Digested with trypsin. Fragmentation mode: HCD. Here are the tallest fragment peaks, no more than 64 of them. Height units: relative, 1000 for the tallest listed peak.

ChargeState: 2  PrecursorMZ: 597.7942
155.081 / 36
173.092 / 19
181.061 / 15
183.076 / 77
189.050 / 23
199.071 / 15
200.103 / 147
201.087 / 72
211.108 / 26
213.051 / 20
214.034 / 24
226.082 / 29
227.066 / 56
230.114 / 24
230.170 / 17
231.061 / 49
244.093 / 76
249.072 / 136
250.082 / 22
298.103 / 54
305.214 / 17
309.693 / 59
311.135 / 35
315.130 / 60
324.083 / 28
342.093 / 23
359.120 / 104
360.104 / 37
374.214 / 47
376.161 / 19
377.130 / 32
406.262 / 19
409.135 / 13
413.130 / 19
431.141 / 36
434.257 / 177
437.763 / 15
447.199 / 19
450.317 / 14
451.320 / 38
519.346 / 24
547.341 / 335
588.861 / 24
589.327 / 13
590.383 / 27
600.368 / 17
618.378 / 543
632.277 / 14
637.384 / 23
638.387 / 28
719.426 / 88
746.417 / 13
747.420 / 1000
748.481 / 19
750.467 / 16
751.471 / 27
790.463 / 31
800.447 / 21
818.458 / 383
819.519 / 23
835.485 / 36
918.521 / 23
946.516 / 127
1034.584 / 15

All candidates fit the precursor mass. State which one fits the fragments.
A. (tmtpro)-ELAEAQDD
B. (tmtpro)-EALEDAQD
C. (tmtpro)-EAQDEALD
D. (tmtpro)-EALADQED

Choice A ((tmtpro)-ELAEAQDD).

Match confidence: firm
Annotated peaks:
- 173.092: int. AE-CO
- 183.076: int. AE-H2O
- 200.103: int. AQ
- 201.087: int. AE
- 231.061: y2-H2O
- 244.093: int. QD
- 249.072: y2
- 305.214: whole tag
- 315.130: int. AQD
- 359.120: y3-H2O
- 360.104: y3-NH3
- 377.130: y3
- 406.262: a1
- 431.141: y4-NH3
- 434.257: b1
- 519.346: a2
- 547.341: b2
- 590.383: a3
- 600.368: b3-H2O
- 618.378: b3
- 719.426: a4
- 747.420: b4
- 790.463: a5
- 800.447: b5-H2O
- 818.458: b5
- 918.521: a6
- 946.516: b6